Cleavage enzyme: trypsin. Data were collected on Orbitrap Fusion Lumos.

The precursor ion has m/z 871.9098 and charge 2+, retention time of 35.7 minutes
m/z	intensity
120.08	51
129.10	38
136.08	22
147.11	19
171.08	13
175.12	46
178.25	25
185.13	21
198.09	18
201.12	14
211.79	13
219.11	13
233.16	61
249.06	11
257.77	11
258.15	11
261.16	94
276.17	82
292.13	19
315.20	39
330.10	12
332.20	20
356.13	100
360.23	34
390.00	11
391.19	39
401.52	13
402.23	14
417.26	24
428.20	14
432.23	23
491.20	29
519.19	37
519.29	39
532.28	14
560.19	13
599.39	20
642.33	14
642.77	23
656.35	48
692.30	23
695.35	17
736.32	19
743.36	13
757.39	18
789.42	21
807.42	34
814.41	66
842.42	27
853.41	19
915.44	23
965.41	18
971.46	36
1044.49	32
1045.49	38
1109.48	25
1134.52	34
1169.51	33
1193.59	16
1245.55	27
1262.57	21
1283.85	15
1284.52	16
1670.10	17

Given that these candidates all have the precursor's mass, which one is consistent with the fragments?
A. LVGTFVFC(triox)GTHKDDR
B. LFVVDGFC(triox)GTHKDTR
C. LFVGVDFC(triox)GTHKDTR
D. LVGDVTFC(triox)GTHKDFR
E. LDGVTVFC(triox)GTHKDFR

Pick B, LFVVDGFC(triox)GTHKDTR. Ion types: b and y; matched: 2 for A, 14 for B, 12 for C, 1 for D and 1 for E.

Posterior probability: 90%
Explained peaks:
120.08: immonium F
175.12: y1
233.16: a2
261.16: b2
276.17: y2
360.23: b3
391.19: y3
519.29: y4
642.77: y11²⁺
656.35: y5
692.30: y12²⁺
757.39: y6
814.41: y7
965.41: y8
1169.51: y10
1284.52: y11